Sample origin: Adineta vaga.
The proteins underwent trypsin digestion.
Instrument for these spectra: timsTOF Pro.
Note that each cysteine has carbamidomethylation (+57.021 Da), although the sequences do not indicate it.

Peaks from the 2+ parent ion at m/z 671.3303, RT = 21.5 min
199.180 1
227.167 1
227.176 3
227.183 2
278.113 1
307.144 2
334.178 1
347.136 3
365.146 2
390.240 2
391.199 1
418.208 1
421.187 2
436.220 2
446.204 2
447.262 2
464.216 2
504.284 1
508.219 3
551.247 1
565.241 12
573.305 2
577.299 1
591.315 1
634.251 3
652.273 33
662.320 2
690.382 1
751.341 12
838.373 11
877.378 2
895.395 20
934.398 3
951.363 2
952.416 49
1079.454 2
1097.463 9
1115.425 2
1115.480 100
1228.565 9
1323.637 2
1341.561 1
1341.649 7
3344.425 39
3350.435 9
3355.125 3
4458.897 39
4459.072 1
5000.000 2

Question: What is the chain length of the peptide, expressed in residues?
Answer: 13 residues in total.

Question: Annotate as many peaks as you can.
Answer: 1115.480 y11 | 952.416 y10 | 652.273 y6 | 895.395 y9 | 751.341 y7 | 565.241 y5 | 838.373 y8 | 1228.565 y12 | 1097.463 y11-H2O | 1341.649 precursor | 934.398 y10-H2O | 227.176 b2 | 508.219 y4 | 365.146 YGGS internal | 421.187 y3 | 307.144 y2 | 390.240 b3 | 447.262 b4 | 877.378 y9-H2O | 573.305 b6-H2O | 662.320 precursor-H2O^2 | 278.113 YGG internal | 591.315 b6 | 199.180 a2 | 391.199 IYGG internal | 334.178 IYG internal | 690.382 b7 | 504.284 b5

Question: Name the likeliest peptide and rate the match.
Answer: IIYGGSVSGSNCK (firm)

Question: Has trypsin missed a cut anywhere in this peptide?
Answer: There are none.

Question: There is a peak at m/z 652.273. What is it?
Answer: mz=652.273; ion=y6; description=the last 6 residues (SGSNCK), charge 1+

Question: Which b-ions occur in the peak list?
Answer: b2, b3, b4, b5, b6 and b7.